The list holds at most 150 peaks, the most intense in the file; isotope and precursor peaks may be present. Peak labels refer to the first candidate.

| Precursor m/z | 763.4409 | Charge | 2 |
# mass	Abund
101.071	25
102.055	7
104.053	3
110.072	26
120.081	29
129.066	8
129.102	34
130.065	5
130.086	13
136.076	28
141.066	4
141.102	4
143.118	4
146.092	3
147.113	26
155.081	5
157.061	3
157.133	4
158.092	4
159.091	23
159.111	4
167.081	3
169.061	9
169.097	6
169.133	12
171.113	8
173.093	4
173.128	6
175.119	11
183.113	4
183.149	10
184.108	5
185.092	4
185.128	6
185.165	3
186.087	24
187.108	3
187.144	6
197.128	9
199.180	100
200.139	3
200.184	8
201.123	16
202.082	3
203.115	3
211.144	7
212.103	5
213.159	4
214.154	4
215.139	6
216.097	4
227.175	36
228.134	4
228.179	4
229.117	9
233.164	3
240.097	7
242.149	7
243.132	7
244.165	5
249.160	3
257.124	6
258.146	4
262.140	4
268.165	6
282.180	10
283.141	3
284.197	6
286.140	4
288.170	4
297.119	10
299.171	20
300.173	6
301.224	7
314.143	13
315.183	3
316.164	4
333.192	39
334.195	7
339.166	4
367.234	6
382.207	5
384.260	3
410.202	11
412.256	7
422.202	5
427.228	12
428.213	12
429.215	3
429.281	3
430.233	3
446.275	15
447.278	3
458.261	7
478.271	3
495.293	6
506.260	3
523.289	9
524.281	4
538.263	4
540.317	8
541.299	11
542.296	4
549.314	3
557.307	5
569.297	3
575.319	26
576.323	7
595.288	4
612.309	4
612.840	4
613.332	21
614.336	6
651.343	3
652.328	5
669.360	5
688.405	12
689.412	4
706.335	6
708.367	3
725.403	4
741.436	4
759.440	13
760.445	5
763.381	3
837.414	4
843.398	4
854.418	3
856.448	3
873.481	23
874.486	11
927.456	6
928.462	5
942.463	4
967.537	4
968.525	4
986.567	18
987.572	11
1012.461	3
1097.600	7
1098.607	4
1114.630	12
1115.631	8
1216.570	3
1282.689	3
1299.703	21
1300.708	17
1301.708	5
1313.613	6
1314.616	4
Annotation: 147.113 y1 +K, 333.192 y2 +W, 446.275 y3 +I, 575.319 y4 +E, 688.405 y5 +I, 759.440 y6 +A, 873.481 y7 +N, 986.567 y8 +L, 1114.630 y9 +Q, 1299.703 y11 +GQ, 227.175 b2 +II, 284.197 b3 +G, 412.256 b4 +Q, 540.317 b5 +Q, 129.102 y1-H2O, 130.086 y1-NH3, 315.183 y2-H2O, 316.164 y2-NH3, 557.307 y4-H2O, 741.436 y6-H2O, 856.448 y7-NH3, 1097.600 y9-NH3, 612.840 y10-H2O++, 613.332 y10-NH3++, 1282.689 y11-NH3, 523.289 b5-NH3, 199.180 a2, 384.260 a4, 143.118 internal IG-CO, 157.133 internal AI-CO, 158.092 internal GQ-CO, 171.113 internal IG, 185.128 internal AI, 186.087 internal GQ, 200.139 internal LN-CO, 214.154 internal QL-CO, 215.139 internal IE-CO, 228.134 internal LN, 242.149 internal QL, 243.132 internal IE, 257.124 internal QQ, 299.171 internal IGQ, 300.173 internal IW, 314.143 internal GQQ, 427.228 internal IGQQ, 428.213 internal NAIE, 429.215 internal EIW, 542.296 internal IEIW, 101.071 Q immonium, 102.055 E immonium, 159.091 W immonium, 200.184 a2 isotope, 228.179 b2 isotope, 334.195 y2 isotope, 447.278 y3 isotope, 576.323 y4 isotope, 689.412 y5 isotope, 760.445 y6 isotope, 874.486 y7 isotope, 987.572 y8 isotope, 1098.607 y9-NH3 isotope, 1115.631 y9 isotope, 1300.708 y11 isotope, 1301.708 y11 2nd isotope
Best match: IIGQQLNAIEIWK
Posterior probability: 99%
Mods: none
Elemental formula: C71H116N18O19
Error: +0.5 ppm
Matched intensity: 60%
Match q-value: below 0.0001

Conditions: Sample source (organism): Drosophila melanogaster. Peptides were generated by digestion with trypsin. Fragment spectra were generated by HCD and measured on Q Exactive.